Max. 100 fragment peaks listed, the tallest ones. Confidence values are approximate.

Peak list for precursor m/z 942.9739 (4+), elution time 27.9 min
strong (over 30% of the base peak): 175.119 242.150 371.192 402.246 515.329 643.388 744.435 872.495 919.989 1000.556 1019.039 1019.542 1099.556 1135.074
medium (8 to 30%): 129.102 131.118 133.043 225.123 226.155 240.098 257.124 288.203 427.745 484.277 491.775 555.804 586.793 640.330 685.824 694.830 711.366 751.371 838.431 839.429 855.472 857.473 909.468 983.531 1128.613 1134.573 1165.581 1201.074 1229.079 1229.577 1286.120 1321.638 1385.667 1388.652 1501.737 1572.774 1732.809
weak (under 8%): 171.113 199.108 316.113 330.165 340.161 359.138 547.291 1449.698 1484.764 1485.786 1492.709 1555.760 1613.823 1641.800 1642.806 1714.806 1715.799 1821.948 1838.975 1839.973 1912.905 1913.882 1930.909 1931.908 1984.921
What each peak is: 175.119 = y_1 +R, 288.203 = y_2 +L, 402.246 = y_3 +N, 515.329 = y_4 +L, 643.388 = y_5 +Q, 744.435 = y_6 +T, 872.495 = y_7 +Q, 1000.556 = y_8 +Q, 1128.613 = y_9 +Q, 1613.823 = y_14, 1838.975 = y_16 +PK, 919.989 = y_16^2+, 1019.039 = y_18^2+ +PT, 1134.573 = y_20^2+ +AC(+57.02), 242.150 = b_2 +LQ, 371.192 = b_3 +E, 484.277 = b_4 +L, 857.473 = b_8, 586.793 = b_11^2+ +DEA, 1388.652 = b_13 +SE, 694.830 = b_13^2+, 1501.737 = b_14 +L, 751.371 = b_14^2+, 1572.774 = b_15 +A, 1732.809 = b_16 +C(+57.02), 1930.909 = b_18 +PT, 1229.079 = b_23^2+, 855.472 = y_7-NH3, 427.745 = y_7-H2O^2+, 983.531 = y_8-NH3, 491.775 = y_8-H2O^2+, 555.804 = y_9-H2O^2+, 1821.948 = y_16-NH3, 225.123 = b_2-NH3, 640.330 = b_6-H2O, 685.824 = b_13-H2O^2+, 1555.760 = b_15-NH3, 1714.806 = b_16-H2O, 1912.905 = b_18-H2O, 1913.882 = b_18-NH3, 171.113 = internal GL, 199.108 = internal PT, 226.155 = internal PK, 257.124 = internal QQ, 316.113 = internal ADE, 330.165 = internal ELS, 359.138 = internal C(+57.02)PT, 133.043 = imm C(cam), 1019.542 = y_18^2+ 13C, 1135.074 = y_20^2+ 13C, 1229.577 = b_23^2+ 13C, 1715.799 = b_16-H2O 13C, 1839.973 = y_16 13C, 1931.908 = b_18 13C
Peptide: LQELSSKADEASELAC(+57.02)PTPKEDGLAQQQTQLNLR - 0.99
Elemental formula: C157H262N46O59S
Precursor error: +0.8 ppm
Source protein: Fatty acid synthase (FASN, P49327)
Residues: 2187-2220
Order not fixed by the main ion series: L1-Q2, S5-A8, D9-A11, S12-E13, P17-T18, P19-K20, E21-G23, L24-A25

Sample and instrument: The sample analysed here came from Homo sapiens. Digestion protease: trypsin. Fragment ions were generated by HCD.